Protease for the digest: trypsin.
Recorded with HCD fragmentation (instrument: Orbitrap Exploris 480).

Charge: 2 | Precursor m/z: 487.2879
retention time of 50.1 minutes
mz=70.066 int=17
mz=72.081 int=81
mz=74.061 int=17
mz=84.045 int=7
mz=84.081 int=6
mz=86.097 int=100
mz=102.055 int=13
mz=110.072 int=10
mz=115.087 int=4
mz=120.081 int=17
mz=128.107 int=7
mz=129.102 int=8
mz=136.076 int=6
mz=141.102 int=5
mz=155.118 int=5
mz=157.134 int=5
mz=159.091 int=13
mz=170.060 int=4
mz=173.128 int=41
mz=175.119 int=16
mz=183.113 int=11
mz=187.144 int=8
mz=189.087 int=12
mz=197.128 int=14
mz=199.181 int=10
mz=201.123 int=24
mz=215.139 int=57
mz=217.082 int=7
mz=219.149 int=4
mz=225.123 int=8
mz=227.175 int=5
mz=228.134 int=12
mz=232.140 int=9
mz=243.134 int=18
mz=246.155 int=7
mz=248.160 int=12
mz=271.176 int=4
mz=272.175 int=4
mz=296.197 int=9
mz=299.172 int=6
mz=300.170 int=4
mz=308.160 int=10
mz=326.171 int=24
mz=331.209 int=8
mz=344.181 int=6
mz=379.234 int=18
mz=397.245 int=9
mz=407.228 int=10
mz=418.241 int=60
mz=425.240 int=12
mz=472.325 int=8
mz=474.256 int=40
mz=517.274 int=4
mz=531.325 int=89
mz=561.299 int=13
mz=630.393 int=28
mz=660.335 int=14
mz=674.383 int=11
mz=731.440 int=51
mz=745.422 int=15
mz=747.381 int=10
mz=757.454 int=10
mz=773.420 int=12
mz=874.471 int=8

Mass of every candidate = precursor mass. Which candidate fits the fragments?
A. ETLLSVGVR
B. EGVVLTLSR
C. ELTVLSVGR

Option C, ELTVLSVGR. Matching b and y ions: 4 for A, 1 for B and 9 for C.

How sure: 0.99
Interpreted peaks: 175.119 is y1; 232.140 is y2; 331.209 is y3; 418.241 is y4; 531.325 is y5; 630.393 is y6; 731.440 is y7; 243.134 is b2; 344.181 is b3; 225.123 is b2-H2O; 326.171 is b3-H2O; 425.240 is b4-H2O; 102.055 is a1; 215.139 is a2; 72.081 is imm V; 74.061 is imm T; 84.045 is imm E-H2O; 86.097 is imm L/I
Probably co-isolated: VTLWPETK, charge 2, m/z 487.27; its peaks: 201.123 is b2; 248.160 is y2; 474.256 is y4; 660.335 is y5; 773.420 is y6; 874.471 is y7